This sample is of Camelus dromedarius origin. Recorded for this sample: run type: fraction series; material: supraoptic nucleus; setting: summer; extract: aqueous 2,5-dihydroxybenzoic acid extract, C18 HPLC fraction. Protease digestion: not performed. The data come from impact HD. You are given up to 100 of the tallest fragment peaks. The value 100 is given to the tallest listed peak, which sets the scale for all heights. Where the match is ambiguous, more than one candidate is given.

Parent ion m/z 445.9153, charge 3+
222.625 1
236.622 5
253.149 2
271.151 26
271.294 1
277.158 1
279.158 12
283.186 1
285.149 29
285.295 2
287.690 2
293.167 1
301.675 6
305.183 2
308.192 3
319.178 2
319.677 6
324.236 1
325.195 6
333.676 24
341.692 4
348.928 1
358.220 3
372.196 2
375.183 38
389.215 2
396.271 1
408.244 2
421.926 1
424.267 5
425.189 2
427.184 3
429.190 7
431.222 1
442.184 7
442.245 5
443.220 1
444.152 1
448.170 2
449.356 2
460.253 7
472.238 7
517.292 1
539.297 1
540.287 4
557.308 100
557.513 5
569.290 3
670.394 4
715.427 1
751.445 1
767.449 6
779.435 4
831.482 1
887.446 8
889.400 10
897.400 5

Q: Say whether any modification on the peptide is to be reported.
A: Yes (oxidation on M3).

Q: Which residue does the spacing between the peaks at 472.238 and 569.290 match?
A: Gap 97.052: proline (P), residue mass 97.053.

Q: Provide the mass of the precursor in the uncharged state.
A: (m/z − 1.00728) × 3 = 1334.724 Da.

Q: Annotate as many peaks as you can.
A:
389.215: y3 +RVD
460.253: y4 +A
557.308: y5 +P
279.158: y5++
670.394: y6 +L
767.449: y7 +P
375.183: b3 +ARM(ox)
472.238: b4 +P
236.622: b4++
569.290: b5 +P
285.149: b5++
333.676: b6++ +P
779.435: b7 +L
442.245: y4-H2O
539.297: y5-H2O
540.287: y5-NH3
408.244: b4-CH4SO
715.427: b7-CH4SO
325.195: internal-PAR
424.267: internal-PARV

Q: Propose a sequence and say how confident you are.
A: ARM(ox)PPPLPARVD - 99%

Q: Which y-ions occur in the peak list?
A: y3, y4, y5, y6 and y7.